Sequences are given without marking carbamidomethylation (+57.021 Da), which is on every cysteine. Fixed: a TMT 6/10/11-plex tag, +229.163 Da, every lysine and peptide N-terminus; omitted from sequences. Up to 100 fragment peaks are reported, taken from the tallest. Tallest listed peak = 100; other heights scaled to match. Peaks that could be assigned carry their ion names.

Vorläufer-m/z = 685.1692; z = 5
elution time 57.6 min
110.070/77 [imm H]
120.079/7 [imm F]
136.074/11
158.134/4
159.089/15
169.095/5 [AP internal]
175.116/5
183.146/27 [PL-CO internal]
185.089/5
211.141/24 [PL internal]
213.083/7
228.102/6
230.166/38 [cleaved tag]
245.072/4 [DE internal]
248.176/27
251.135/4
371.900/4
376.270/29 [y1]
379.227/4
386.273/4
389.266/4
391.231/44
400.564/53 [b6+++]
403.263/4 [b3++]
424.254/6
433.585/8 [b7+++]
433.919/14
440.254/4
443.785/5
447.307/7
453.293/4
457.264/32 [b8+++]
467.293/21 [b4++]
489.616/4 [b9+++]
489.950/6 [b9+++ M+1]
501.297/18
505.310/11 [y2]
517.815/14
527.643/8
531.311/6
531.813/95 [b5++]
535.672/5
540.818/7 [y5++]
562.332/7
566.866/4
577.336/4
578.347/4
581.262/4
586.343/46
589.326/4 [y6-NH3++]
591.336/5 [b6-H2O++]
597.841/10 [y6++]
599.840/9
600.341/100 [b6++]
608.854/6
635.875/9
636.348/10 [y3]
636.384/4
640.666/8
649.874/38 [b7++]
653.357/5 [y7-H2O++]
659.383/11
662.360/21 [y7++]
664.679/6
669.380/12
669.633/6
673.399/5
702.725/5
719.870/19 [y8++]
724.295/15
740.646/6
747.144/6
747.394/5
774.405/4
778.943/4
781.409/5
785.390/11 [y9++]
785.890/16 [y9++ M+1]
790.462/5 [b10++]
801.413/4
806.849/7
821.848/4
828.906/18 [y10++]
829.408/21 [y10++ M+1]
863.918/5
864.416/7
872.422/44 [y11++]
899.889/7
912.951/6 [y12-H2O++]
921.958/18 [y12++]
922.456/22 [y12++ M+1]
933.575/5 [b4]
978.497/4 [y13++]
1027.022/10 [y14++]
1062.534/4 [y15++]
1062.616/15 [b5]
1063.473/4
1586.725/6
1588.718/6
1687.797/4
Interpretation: KFAQEHVAPLVSSMDENSKMEK
Certainty: very strong, 98%
Lower-ranked matches: n/a
Precursor mass error: -13.4 ppm
Share of listed intensity explained: 64%
Backbone bonds with an ion: 18 of 21
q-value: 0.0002
Organism: Mus musculus
Measured neutral mass: 3420.810 Da
Order not shown by the fragments: K1-A3, S18-K19

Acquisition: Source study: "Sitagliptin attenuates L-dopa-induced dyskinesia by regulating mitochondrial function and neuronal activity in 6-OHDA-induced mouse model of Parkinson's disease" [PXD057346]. Origin (species): Mus musculus. Recorded for this sample: run type: fraction series; material: striatum; mixed conditions: vehicle + L-dopa and sitagliptin + L-dopa; fraction: fraction 11. Proteolytic enzyme: trypsin. Recorded with HCD fragmentation (instrument: Orbitrap Exploris 240).